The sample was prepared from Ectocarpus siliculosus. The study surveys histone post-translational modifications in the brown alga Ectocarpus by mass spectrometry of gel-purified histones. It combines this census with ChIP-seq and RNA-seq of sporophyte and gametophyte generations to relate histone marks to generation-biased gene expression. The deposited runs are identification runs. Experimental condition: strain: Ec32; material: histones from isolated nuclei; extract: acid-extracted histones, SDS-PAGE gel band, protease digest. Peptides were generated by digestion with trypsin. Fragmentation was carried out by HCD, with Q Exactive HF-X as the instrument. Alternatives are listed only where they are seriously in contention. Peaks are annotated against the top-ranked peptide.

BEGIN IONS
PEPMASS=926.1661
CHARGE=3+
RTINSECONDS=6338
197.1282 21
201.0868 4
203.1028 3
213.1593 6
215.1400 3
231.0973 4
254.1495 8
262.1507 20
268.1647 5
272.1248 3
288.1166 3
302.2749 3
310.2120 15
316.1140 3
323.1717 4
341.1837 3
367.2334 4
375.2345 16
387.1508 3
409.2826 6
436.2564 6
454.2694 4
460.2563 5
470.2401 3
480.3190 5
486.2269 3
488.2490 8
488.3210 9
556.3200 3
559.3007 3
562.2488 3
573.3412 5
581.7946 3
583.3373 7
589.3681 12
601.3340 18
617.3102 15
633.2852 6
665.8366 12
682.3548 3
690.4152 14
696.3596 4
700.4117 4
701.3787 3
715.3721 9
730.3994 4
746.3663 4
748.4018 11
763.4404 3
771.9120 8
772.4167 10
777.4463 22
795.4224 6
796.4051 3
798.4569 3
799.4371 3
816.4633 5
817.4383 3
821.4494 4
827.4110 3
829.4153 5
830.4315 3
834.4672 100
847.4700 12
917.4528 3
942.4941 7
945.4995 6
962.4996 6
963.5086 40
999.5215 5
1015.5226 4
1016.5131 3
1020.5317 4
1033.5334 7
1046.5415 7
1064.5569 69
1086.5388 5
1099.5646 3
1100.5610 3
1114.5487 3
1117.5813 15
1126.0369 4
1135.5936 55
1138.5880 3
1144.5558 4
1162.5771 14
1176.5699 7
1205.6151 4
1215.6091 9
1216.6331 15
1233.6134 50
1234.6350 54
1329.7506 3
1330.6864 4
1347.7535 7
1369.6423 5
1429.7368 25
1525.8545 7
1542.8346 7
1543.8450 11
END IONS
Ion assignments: 262.1507 y(2) | 375.2345 y(3) | 488.3210 y(4) | 589.3681 y(5) | 690.4152 y(6) | 777.4463 y(7) | 834.4672 y(8) | 963.5086 y(9) | 1064.5569 y(10) | 1135.5936 y(11) | 1347.7535 y(13) | 488.2490 b(5) | 601.3340 b(6) | 748.4018 b(7) | 847.4700 b(8) | 962.4996 b(9) | 1033.5334 b(10) | 1162.5771 b(11) | 1233.6134 b(12) | 1429.7368 b(14) | 816.4633 y(8)-H2O | 817.4383 y(8)-NH3 | 945.4995 y(9)-H2O | 1046.5415 y(10)-H2O | 1117.5813 y(11)-H2O | 559.3007 y(11)-H2O^2 | 1525.8545 y(15)-H2O | 799.4371 y(16)-NH3^2 | 470.2401 b(5)-H2O | 1015.5226 b(10)-H2O | 1144.5558 b(11)-H2O | 1215.6091 b(12)-H2O | 460.2563 a(5) | 573.3412 a(6) | 1205.6151 a(12) | 197.1282 internal-PV | 201.0868 internal-AE | 203.1028 internal-TT | 213.1593 internal-VL | 215.1400 internal-TI | 231.0973 internal-TE | 254.1495 internal-GPV | 268.1647 internal-APV | 272.1248 internal-AEA | 288.1166 internal-TEG | 310.2120 internal-PVL | 316.1140 internal-DAE | 341.1837 internal-SGPV | 367.2334 internal-GPVL | 387.1508 internal-DAEA | 409.2826 internal-PVIV | 480.3190 internal-PVIVA
Peptide matches: {"FSGPVLFVDAEAPVIVATEGSTTIISR": 0.99}
Modifications: none | Formula: C126H202N30O40 | Mass error: +2.5 ppm | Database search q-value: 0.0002 | Protein match: Uncharacterized protein (Esi_0417_0002, D7G0Q4) | Neutral mass: 2775.476 Da